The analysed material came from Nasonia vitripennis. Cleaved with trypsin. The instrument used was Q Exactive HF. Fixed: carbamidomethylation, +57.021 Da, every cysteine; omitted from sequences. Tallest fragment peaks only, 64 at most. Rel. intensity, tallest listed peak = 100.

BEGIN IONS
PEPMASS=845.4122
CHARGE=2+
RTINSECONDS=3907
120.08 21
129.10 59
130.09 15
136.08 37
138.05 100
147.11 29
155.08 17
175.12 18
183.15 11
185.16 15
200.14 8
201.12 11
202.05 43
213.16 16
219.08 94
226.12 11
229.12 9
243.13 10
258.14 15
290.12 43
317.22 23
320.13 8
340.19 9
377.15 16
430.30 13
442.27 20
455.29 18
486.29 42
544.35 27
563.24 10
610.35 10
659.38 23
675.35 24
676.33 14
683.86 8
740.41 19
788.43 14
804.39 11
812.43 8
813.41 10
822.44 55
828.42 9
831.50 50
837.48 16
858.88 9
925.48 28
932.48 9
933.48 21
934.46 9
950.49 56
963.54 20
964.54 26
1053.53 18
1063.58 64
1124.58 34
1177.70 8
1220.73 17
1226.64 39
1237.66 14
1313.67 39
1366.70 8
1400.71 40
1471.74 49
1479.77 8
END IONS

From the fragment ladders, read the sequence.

Precursor record: m/z 845.4122 | charge 2+ | neutral mass 1688.810 Da.

y series (read from the C-terminus; start 19.018, water plus a proton):
y1 147.11: +128.09 = K
y3 317.22: +170.11 = maybe A + V, or G + L/I; order not shown
y4 430.30: +113.08 = L/I
y5 544.35: +114.05 = N
y6 659.38: +115.03 = D
y7 822.44: +163.06 = Y
y8 950.49: +128.05 = Q
y9 1063.58: +113.09 = L/I
y10 1226.64: +163.06 = Y
y11 1313.67: +87.03 = S
y12 1400.71: +87.04 = S
y13 1471.74: +71.03 = A
The gap from the last y ion to the whole peptide (MH+) is 218.08, which corresponds to maybe A + M(+15.99), or M + S; order not shown

b ladder as read from the N-terminus, with a proton (1.007) as the base:
b2 219.08: +218.07 = maybe A + M(+15.99), or M + S; order not shown
b3 290.12: +71.04 = A
b4 377.15: +87.03 = S

Reading, N- to C-terminus: [218.07 Da]ASSYLQYDNL[170.11 Da]K (unresolved stretches are given as masses). Read L as L or I.

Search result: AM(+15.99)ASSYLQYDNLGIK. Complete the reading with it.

218.07 Da is AM(+15.99), whose residues add up to 218.073.
170.11 Da is GI, whose residues add up to 170.106.
Total: 1688.808 Da calculated, 1688.810 Da from the precursor.

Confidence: high, 99%
Identified fragments: 129.10: y(1)-H2O; 130.09: y(1)-NH3; 136.08: immonium Y; 147.11: y(1); 155.08: b(2)-CH4SO; 219.08: b(2); 226.12: b(3)-CH4SO; 290.12: b(3); 317.22: y(3); 377.15: b(4); 430.30: y(4); 544.35: y(5); 563.24: b(6)-CH4SO; 659.38: y(6); 676.33: b(7)-CH4SO; 804.39: b(8)-CH4SO; 813.41: parent-CH4SO++; 822.44: y(7); 932.48: y(8)-H2O; 933.48: y(8)-NH3; 950.49: y(8); 1063.58: y(9); 1226.64: y(10); 1313.67: y(11); 1400.71: y(12); 1471.74: y(13)